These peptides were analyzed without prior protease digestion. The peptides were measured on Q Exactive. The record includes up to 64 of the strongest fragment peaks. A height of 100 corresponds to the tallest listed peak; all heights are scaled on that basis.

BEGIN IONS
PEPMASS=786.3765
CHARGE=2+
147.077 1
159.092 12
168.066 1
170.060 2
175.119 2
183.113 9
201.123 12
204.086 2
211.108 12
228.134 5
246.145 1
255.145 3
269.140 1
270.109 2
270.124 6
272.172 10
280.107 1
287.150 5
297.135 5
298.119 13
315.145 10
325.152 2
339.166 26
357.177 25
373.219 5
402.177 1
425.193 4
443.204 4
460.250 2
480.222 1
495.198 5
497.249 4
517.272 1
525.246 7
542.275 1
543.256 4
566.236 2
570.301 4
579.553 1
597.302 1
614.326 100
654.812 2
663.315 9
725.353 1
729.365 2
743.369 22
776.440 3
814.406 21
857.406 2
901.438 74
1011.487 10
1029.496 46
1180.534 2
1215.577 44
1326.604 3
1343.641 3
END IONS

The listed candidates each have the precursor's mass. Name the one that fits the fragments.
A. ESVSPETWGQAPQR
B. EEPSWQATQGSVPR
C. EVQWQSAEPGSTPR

C (EVQWQSAEPGSTPR).

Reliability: 0.99
Peaks accounted for: immonium W (159.092), y1 (175.119), a2 (201.123), b2-H2O (211.108), int(VQ) (228.134), y2-NH3 (255.145), y2 (272.172), int(QW-CO) (287.150), int(QW) (315.145), b3-H2O (339.166), b3 (357.177), y3 (373.219), int(WQS) (402.177), int(QWQ) (443.204), y4 (460.250), y5 (517.272), b4-H2O (525.246), int(VQWQ) (542.275), b4 (543.256), y6-NH3 (597.302), y6 (614.326), y12-H2O++ (663.315), y7-H2O (725.353), y7 (743.369), y8 (814.406), y9 (901.438), y10-H2O (1011.487), y10 (1029.496), y11 (1215.577), y12-NH3 (1326.604), y12 (1343.641)